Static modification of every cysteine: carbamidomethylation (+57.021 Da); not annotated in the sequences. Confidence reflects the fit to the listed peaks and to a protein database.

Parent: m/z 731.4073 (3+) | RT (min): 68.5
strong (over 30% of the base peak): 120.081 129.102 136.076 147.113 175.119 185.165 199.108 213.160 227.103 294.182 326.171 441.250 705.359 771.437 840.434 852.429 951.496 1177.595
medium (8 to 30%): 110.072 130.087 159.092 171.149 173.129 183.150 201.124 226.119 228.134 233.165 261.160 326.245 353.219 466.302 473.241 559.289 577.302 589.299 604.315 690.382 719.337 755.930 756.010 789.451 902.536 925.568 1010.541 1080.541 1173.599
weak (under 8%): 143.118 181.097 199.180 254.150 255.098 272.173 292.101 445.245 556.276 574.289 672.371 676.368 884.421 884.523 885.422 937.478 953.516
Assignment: IVLFGTSALIPEVFTYFFK
Estimated confidence: 99%
Lower-ranked matches: none in contention
Precursor error: +1.4 ppm; Share of listed intensity explained: 71%; Bonds covered: 13 of 18; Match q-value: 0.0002; From protein: Sideroflexin-4 (SFXN4, Q6P4A7); Neutral mass: 2191.200 Da; Order taken from the database: I1-V2, F4-A8
Explained peaks:
- imm F, 120.08
- y1-H2O, 129.10
- y1-NH3, 130.09
- imm Y, 136.08
- y1, 147.11
- a2, 185.17
- internal-PE-CO, 199.11
- b2, 213.16
- internal-PE, 227.10
- internal-LF-CO, 233.17
- internal-LF, 261.16
- y2, 294.18
- internal-PEV, 326.17
- b3, 326.25
- y3, 441.25
- internal-PEVF, 473.24
- internal-PEVFT, 574.29
- y9^2+, 589.30
- y4, 604.32
- y5, 705.36
- b8-H2O, 771.44
- b8, 789.45
- y6, 852.43
- b9-H2O, 884.52
- b9, 902.54
- y7, 951.50
- y8, 1080.54
- y9, 1177.60

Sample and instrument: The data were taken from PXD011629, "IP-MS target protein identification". Digested with trypsin. Fragmentation mode: HCD.